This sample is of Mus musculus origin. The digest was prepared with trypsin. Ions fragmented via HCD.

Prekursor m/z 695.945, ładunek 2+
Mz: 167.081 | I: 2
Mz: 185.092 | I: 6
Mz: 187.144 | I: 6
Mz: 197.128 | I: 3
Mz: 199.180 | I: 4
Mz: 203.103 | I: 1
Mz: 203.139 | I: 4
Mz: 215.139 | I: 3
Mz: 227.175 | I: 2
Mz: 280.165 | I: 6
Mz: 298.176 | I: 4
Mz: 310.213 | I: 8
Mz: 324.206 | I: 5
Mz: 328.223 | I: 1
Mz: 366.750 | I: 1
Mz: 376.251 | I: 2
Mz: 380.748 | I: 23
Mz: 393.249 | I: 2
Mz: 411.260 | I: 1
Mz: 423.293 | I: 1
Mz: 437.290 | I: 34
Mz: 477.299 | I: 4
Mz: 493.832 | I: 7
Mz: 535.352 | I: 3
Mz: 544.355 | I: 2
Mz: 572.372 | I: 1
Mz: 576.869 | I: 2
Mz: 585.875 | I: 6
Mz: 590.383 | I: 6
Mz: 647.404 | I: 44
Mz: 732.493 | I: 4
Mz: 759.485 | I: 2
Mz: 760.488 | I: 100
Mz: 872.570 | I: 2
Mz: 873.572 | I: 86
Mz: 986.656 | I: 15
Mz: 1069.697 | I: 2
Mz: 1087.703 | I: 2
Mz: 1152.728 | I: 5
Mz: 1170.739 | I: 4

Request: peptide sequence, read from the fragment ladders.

The precursor at m/z 695.945, charge 2+, has a neutral mass of 1389.875 Da.

b ions read from the N-terminal end; the starting point is a proton (1.007):
b1 376.251: +375.244 = A with the terminal +304.21
b2 477.299: +101.048 = T
b3 590.383: +113.084 = L/I
b4 647.404: +57.021 = G
b5 760.488: +113.084 = L/I
b6 873.572: +113.084 = L/I
b7 986.656: +113.084 = L/I
b8 1087.703: +101.047 = T
MH+ less water exceeds the last b ion by 285.17, corresponding to a gap that this step does not resolve

Combined: (+304.21)-ATLGLLLT[285.17 Da]. These steps give only the mass of each gap. Any L could be I.

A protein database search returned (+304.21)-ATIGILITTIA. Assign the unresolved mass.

Gap 285.17 -> TIA (285.169)
Its calculated mass is 1389.877 Da, and the precursor gives 1389.875.

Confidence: 0.99
Annotated peaks: 185.092: int(TT-H2O); 187.144: int(TI-CO); 197.128: int(TI-H2O); 199.180: int(IL-CO); 203.103: int(TT); 203.139: y2; 215.139: int(TI); 227.175: int(IL); 310.213: int(LIT-H2O); 328.223: int(LIT); 376.251: b1; 477.299: b2; 572.372: b3-H2O; 590.383: b3; 647.404: b4; 732.493: a5; 760.488: b5; 873.572: b6; 986.656: b7; 1069.697: b8-H2O; 1087.703: b8; 1170.739: b9-H2O